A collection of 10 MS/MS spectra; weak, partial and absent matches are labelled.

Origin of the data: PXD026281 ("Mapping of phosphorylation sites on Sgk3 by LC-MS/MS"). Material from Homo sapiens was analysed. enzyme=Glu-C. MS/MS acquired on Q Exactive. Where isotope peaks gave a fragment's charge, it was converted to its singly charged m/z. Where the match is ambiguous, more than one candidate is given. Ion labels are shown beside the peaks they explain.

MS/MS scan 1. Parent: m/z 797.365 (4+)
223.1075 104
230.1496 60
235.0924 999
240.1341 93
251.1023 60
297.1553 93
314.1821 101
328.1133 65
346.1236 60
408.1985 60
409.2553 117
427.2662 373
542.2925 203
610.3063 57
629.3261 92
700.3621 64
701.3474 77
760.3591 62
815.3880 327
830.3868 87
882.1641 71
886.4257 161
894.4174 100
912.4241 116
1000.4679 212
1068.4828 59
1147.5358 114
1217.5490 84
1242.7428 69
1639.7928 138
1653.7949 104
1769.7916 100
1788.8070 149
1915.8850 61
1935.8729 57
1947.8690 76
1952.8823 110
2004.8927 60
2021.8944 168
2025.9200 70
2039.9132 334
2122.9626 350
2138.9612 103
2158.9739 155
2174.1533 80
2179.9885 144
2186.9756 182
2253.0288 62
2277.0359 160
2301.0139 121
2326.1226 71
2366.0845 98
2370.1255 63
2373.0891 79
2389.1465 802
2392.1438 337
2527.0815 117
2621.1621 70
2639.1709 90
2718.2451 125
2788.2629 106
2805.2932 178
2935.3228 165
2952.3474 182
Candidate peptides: unidentified

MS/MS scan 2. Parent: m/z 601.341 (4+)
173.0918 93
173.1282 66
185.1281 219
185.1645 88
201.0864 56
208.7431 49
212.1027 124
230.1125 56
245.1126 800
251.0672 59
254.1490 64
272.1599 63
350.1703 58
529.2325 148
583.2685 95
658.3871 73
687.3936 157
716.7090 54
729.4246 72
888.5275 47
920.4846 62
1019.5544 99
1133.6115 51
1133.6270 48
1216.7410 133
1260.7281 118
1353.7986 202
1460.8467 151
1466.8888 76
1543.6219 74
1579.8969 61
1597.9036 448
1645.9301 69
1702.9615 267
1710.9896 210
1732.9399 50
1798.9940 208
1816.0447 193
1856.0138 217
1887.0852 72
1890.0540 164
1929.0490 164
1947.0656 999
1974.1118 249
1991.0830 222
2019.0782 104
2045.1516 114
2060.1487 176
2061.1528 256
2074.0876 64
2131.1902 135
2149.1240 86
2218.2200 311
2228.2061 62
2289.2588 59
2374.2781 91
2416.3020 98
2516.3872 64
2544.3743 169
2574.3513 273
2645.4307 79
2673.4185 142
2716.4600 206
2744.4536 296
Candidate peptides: unidentified

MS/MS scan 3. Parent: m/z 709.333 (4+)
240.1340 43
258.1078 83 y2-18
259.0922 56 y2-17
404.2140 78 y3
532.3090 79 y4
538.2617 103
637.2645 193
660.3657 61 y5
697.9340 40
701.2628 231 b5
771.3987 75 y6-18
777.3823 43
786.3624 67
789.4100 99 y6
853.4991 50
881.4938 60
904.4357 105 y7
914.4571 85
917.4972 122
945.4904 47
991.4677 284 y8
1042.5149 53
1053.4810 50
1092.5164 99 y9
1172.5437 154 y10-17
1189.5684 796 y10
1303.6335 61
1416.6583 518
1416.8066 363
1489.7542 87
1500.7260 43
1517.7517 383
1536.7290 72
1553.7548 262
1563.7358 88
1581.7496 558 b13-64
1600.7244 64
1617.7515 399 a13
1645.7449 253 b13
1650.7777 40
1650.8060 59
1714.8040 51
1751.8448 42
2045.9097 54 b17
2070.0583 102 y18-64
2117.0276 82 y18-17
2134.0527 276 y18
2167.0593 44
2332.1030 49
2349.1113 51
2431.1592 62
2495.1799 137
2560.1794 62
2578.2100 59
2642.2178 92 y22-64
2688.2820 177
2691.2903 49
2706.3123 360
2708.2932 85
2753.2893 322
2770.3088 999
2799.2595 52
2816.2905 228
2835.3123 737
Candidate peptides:
#1 KMM(diox)YDQRQKSM(ox)GLPTSDEQKKQE (0.20)
#2 KM(diox)MYDQRQKSM(ox)GLPTSDEQKKQE (0.15)

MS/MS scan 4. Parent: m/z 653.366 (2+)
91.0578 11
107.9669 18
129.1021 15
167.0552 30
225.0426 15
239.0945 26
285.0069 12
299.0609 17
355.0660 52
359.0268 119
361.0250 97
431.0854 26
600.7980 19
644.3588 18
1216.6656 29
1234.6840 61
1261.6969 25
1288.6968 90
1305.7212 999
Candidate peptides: unidentified

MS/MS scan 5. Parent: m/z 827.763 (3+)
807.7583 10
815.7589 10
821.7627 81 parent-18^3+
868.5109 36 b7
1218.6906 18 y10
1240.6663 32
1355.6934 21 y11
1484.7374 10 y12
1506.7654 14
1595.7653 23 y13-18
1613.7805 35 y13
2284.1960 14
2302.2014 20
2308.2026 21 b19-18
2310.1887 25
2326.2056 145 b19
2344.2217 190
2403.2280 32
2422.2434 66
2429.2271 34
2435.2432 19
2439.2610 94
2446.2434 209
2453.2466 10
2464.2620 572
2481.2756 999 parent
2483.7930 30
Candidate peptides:
#1 ARIRQKDEEDKARFRGIFSH + a sodium ion in place of a proton (+21.982 Da) (site open) (0.40)

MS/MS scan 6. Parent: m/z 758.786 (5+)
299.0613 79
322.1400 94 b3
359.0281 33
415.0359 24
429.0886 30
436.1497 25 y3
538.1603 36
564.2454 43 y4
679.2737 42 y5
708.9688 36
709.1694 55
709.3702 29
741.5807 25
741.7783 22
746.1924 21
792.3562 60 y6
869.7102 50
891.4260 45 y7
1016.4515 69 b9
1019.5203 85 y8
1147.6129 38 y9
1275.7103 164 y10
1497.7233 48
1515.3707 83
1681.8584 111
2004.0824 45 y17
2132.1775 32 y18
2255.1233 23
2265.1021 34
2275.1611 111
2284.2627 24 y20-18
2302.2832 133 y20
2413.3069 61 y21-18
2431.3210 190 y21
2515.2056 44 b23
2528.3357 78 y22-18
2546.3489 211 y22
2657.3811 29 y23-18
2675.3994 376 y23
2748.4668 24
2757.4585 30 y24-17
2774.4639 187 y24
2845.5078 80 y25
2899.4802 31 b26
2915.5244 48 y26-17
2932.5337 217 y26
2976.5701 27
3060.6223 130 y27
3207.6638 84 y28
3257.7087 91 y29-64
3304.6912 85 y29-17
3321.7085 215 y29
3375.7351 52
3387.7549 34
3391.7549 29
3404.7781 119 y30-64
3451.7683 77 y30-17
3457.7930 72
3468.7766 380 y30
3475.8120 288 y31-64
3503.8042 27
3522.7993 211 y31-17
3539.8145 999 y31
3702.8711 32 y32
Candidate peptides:
#1 SYAFNM(ox)KSAVEDEGLKGK(me2)ISEADKKKVLDKC(cam)QE (0.70)
#2 SYAFNM(ox)KSAVEDEGLK(me2)GKISEADKKKVLDKC(cam)QE (0.05)

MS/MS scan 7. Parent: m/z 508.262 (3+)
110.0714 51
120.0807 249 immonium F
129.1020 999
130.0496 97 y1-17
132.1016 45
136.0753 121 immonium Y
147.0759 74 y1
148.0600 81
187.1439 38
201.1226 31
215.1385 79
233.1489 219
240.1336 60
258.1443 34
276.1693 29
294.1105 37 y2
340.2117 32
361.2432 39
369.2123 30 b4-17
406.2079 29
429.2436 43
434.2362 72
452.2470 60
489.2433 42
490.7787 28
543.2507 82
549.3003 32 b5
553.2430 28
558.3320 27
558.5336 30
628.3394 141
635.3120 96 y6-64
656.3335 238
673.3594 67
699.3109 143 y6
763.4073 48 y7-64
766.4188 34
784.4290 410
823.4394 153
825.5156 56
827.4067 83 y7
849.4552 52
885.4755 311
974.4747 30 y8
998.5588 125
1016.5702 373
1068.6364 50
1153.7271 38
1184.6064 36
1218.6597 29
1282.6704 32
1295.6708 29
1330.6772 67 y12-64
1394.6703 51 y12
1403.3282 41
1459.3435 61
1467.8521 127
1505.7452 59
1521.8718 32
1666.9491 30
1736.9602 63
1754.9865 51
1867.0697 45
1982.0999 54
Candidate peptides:
#1 KGTVYFKGGKYM(ox)Q (0.98)
Order not fixed by the main ion series: G2-Y5, G8-Y11

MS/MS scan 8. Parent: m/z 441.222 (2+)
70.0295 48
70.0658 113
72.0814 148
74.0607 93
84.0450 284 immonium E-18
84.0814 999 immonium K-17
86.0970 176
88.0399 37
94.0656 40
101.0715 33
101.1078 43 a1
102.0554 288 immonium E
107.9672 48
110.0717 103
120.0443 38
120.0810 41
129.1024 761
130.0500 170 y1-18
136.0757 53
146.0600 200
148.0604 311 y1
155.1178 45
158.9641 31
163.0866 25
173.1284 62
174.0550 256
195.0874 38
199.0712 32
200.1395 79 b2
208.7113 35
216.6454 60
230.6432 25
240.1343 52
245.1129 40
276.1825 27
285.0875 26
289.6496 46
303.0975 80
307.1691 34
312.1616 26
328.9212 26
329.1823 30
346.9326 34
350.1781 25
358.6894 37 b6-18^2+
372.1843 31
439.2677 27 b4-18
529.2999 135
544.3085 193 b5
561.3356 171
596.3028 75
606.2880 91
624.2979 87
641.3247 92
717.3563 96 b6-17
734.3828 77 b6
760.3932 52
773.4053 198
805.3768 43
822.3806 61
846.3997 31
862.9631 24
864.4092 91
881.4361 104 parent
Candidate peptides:
#1 KAKESW(kyn)E (0.90)
Order not fixed by the main ion series: K1-A2, K3-S5

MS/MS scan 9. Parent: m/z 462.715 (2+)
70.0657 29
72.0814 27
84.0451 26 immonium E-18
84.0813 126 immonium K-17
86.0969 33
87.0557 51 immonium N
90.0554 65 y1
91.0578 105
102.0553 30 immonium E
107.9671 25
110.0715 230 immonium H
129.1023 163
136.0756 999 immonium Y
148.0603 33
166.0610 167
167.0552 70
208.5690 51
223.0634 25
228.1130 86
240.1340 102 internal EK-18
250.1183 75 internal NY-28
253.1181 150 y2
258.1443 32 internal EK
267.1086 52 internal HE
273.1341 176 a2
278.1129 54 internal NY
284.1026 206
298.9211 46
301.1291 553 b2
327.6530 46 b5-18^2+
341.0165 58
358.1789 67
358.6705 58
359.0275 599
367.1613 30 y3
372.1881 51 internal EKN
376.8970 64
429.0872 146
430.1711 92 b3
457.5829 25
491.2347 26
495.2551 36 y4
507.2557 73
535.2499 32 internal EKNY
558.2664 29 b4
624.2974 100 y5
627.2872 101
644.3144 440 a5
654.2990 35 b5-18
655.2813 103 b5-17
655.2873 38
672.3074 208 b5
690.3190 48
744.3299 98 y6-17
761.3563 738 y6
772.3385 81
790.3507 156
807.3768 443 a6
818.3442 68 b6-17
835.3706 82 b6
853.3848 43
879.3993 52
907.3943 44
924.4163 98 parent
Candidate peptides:
#1 YHEKNYA (0.99)
Order not fixed by the main ion series: none

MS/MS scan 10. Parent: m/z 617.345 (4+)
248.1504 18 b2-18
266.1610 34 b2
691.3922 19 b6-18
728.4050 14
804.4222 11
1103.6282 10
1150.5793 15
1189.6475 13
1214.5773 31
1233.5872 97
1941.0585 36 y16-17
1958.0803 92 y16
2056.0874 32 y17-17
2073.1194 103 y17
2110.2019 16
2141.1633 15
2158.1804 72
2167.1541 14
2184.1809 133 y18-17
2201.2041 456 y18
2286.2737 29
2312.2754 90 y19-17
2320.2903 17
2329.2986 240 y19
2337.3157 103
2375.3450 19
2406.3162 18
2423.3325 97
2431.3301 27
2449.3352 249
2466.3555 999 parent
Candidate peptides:
#1 HKKDISQNKRAVRRLRTAC(cam)E (0.60)